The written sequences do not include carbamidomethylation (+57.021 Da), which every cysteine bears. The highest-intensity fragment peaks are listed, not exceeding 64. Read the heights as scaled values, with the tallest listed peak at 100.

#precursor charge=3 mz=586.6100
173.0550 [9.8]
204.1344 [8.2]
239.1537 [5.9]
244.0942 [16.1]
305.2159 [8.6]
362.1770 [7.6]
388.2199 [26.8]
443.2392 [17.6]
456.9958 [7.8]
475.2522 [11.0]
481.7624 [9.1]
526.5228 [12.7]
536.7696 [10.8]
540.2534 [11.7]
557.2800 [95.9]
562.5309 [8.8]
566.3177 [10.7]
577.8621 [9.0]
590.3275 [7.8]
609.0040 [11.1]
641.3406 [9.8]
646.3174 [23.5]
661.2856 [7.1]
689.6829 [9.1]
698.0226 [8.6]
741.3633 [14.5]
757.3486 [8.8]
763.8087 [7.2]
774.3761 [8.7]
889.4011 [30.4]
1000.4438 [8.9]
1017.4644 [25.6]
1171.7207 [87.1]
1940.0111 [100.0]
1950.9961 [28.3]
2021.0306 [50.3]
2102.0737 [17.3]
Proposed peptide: RGTQNPSQDQGNSPSGK
Probability: 0.99
Modified residues: none
Chemical formula: C68H112N26O29
Calculated mass: 1756.8089 Da
Share of listed intensity explained: 40%
Bonds covered: 9 of 16
Precursor neutral mass: 1756.808 Da
Cleavage: one end was not made by the enzyme
Fragment matches: [(204.1344, "y2"), (362.1770, "b7-H2O 2+"), (388.2199, "y4"), (443.2392, "b4"), (475.2522, "y5"), (540.2534, "b5-NH3"), (557.2800, "b5"), (646.3174, "y7"), (741.3633, "b7"), (757.3486, "y8-NH3"), (774.3761, "y8"), (889.4011, "y9"), (1000.4438, "y10-NH3"), (1017.4644, "y10")]

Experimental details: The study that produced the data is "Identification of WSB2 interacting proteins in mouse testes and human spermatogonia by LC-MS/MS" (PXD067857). The study covers Homo sapiens and Mus musculus. The sample: material: spermatogonia cell line lysate; treatment: control IgG pull-down. Peptides were generated by digestion with trypsin. Instrument: Orbitrap Fusion Lumos. Charge deconvolution was applied to those fragments whose charge was readable.